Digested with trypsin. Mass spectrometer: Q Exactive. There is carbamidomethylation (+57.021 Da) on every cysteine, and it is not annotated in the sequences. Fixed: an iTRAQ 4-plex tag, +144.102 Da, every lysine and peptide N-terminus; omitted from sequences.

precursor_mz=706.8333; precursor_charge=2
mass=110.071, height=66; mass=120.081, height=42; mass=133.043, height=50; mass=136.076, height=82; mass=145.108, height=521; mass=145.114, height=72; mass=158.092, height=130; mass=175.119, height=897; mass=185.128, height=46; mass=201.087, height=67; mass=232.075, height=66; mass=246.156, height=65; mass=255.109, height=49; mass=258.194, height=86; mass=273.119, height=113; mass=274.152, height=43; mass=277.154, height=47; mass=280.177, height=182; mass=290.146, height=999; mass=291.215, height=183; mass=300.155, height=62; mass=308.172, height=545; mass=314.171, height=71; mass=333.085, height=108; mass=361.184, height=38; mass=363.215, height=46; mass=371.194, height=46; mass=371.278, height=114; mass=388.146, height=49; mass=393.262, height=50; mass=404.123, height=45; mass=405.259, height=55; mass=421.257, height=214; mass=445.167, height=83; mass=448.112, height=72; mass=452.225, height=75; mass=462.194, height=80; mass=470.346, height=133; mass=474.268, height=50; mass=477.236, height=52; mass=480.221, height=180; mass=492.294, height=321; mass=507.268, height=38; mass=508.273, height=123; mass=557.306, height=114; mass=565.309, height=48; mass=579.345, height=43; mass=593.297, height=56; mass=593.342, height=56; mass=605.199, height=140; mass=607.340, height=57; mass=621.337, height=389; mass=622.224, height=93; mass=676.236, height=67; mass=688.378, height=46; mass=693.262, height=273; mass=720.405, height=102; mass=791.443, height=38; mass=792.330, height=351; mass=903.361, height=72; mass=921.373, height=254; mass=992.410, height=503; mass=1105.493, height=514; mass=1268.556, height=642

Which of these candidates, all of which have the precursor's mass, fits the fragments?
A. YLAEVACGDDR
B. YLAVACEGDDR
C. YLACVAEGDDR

Answer: A
Ion types: b and y; matched: 15 for A, 9 for B and 9 for C.

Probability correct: 99%
Fragment annotation:
175.12	y1
290.15	y2
462.19	y4
622.22	y5
693.26	y6
792.33	y7
921.37	y8
992.41	y9
1105.49	y10
308.17	b1
421.26	b2
492.29	b3
621.34	b4
720.41	b5
791.44	b6
158.09	y1-NH3
273.12	y2-NH3
388.15	y3-NH3
445.17	y4-NH3
605.20	y5-NH3
676.24	y6-NH3
903.36	y8-H2O
280.18	a1
393.26	a2
593.34	a4
185.13	internal LA
201.09	internal AE
232.08	internal AC
300.16	internal AEV
314.17	internal LAE
333.09	internal CGD
371.19	internal AEVA
404.12	internal ACGD
448.11	internal CGDD
133.04	imm C(cam)
136.08	imm Y
145.11	tag ion